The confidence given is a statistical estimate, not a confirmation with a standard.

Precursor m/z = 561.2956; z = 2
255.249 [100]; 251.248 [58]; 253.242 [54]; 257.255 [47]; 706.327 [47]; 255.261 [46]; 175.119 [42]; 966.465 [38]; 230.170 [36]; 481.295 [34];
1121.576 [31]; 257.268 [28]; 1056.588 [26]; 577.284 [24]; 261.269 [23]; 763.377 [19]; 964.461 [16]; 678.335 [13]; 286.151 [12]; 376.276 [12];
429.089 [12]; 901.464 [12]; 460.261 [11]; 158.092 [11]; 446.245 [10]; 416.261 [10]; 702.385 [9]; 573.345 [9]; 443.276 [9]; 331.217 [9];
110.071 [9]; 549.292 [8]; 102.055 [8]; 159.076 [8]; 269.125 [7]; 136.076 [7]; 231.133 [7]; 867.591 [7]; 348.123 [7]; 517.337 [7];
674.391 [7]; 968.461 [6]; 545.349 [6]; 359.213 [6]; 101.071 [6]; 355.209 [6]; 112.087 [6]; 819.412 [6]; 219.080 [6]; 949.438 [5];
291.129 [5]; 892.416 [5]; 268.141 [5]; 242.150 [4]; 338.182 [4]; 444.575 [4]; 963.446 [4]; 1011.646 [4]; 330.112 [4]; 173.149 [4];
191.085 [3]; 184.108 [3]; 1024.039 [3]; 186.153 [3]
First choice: (+229.16)-ESMEIQR, more likely than not; or (+229.16)-ESEMLQR, less likely
Peak annotations, taking the likeliest candidate: 175.119 = y1, 416.261 = y3, 763.377 = y6, 359.213 = b1, 446.245 = b2, 577.284 = b3, 706.327 = b4, 819.412 = b5, 158.092 = y1-NH3, 286.151 = y2-NH3, 331.217 = a1, 549.292 = a3, 678.335 = a4, 1121.576 = parent, 330.112 = int(SME-H2O), 348.123 = int(SME), 101.071 = imm. Q, 102.055 = imm. E, 112.087 = imm. R-NH3, 230.170 = tag ion

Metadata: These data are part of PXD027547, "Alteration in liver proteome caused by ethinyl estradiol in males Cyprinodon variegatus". In terms of species, the sample is from Cyprinodon variegatus. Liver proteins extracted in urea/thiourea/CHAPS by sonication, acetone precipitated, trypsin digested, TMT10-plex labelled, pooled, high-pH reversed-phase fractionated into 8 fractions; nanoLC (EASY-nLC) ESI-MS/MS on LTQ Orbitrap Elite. Sample conditions: run type: fraction series; material: liver; sex: male; TMT mix: 5 ethinyl estradiol 100 ng/L pools and 5 solvent control (DMSO) pools; time: 7 days exposure. Cleaved with trypsin. Analysis was carried out on LTQ Orbitrap Elite.